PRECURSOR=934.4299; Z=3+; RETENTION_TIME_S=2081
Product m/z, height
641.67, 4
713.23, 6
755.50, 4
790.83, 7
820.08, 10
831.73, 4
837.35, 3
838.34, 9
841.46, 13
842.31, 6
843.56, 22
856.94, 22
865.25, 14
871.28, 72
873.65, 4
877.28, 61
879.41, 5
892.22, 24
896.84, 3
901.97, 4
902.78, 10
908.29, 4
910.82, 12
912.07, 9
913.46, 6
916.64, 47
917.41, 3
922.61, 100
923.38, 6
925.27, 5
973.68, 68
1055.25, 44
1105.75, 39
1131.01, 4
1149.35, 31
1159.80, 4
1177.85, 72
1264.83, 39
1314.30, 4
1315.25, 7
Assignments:
y14^2	755.50
y15^2 +A	790.83
y17^2 +TT	892.22
y18^2 +Y	973.68
y19^2 +Y	1055.25
y20^2 +T	1105.75
y21^2 +S	1149.35
y22^2 +G	1177.85
y23^3 +C[Propionamide]	843.56
y24^2 +T	1315.25
y24^3	877.28
y25^3 +T	910.82
b25^2	1314.30
b8-18	838.34
b17-18^2	879.41
y7 or y16^2	841.46
y23^2 or b24^2	1264.83
Peptide: ATTC[Propionamide]GSTYYTTAQVNAAANAAC[Carbamidomethyl]QHVR [0.70]
Measured neutral mass: 2800.268 Da

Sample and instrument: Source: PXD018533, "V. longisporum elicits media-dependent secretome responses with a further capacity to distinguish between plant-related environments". The sample is from Verticillium longisporum. Recorded for this sample: strain: Vl43; material: culture supernatant (exoproteome); medium: simulated xylem medium; time: 4 days in test medium after 4 days pre-culture. Digested with trypsin. The instrument was LTQ Orbitrap Velos, and the fragmentation method was CID. Fragment masses are of low resolution, good to about 0.5 m/z.